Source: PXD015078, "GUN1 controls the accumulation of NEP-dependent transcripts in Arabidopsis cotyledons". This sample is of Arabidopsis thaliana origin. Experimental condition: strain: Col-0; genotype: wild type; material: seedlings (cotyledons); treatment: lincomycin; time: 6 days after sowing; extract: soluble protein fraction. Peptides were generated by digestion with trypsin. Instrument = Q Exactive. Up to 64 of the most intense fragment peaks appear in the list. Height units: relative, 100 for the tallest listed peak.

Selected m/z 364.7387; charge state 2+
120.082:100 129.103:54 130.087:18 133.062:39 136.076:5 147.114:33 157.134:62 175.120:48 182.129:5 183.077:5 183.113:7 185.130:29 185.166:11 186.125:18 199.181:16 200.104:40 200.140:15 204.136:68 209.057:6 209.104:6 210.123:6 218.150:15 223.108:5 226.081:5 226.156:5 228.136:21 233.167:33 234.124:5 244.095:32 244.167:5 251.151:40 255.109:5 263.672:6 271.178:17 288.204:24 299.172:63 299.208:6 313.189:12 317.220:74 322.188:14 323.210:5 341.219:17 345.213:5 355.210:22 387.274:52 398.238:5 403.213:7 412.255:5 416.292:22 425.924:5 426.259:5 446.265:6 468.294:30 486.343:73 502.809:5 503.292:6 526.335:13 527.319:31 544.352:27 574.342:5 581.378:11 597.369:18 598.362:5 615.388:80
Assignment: IAQVIGK (prob. 99%)
Mods: none
Error: +5.0 ppm
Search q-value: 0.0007
Measured neutral mass: 727.463 Da
Interpreted peaks:
120.082 100 unassigned
129.103 54 y1-H2O+
130.087 18 y1-NH3+
133.062 39 unassigned
136.076 5 unassigned
147.114 33 y1+
157.134 62 a2+
175.120 48 unassigned
182.129 5 unassigned
183.077 5 unassigned
183.113 7 unassigned
185.130 29 b2+
185.166 11 unassigned
186.125 18 y2-H2O+
199.181 16 unassigned
200.104 40 unassigned
200.140 15 unassigned
204.136 68 y2+
209.057 6 unassigned
209.104 6 unassigned
210.123 6 unassigned
218.150 15 unassigned
223.108 5 unassigned
226.081 5 unassigned
226.156 5 unassigned
228.136 21 unassigned
233.167 33 unassigned
234.124 5 unassigned
244.095 32 unassigned
244.167 5 unassigned
251.151 40 unassigned
255.109 5 unassigned
263.672 6 unassigned
271.178 17 unassigned
288.204 24 unassigned
299.172 63 internal AQV
299.208 6 y3-H2O+
313.189 12 b3+
317.220 74 y3+
322.188 14 unassigned
323.210 5 unassigned
341.219 17 internal QVI
345.213 5 unassigned
355.210 22 unassigned
387.274 52 unassigned
398.238 5 unassigned
403.213 7 unassigned
412.255 5 b4+
416.292 22 y4+
425.924 5 unassigned
426.259 5 unassigned
446.265 6 unassigned
468.294 30 unassigned
486.343 73 unassigned
502.809 5 unassigned
503.292 6 unassigned
526.335 13 unassigned
527.319 31 y5-NH3+
544.352 27 y5+
574.342 5 unassigned
581.378 11 unassigned
597.369 18 unassigned
598.362 5 y6-NH3+
615.388 80 y6+